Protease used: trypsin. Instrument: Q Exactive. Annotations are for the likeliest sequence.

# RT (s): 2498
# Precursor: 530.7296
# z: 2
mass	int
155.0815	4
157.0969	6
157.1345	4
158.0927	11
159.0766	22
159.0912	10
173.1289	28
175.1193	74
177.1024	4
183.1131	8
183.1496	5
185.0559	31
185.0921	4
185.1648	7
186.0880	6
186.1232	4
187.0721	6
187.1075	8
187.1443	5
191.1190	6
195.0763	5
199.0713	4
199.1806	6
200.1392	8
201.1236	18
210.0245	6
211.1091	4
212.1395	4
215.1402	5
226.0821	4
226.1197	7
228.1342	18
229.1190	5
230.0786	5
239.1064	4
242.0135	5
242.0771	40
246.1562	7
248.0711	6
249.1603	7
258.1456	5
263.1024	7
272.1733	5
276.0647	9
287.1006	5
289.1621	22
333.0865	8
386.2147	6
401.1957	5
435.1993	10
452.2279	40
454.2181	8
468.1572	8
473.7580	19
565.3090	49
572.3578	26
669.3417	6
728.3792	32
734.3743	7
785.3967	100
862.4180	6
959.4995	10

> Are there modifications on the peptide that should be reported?
Yes, it carries carbamidomethylation on C2.

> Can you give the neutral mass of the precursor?
1059.445 Da = 2 × (m/z − 1.00728).

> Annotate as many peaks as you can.
y(1) +R: 175.1193
y(2) +N: 289.1621
y(3) +Y: 452.2279
y(4) +I: 565.3090
y(5) +Y: 728.3792
y(6) +G: 785.3967
b(2) +DC(+57.02): 276.0647
b(3) +G: 333.0865
y(1)-NH3: 158.0927
y(3)-NH3: 435.1993
a(2): 248.0711

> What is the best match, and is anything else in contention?
DC(+57.02)GYIYNR
Confidence: 99%

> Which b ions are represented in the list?
b2 and b3.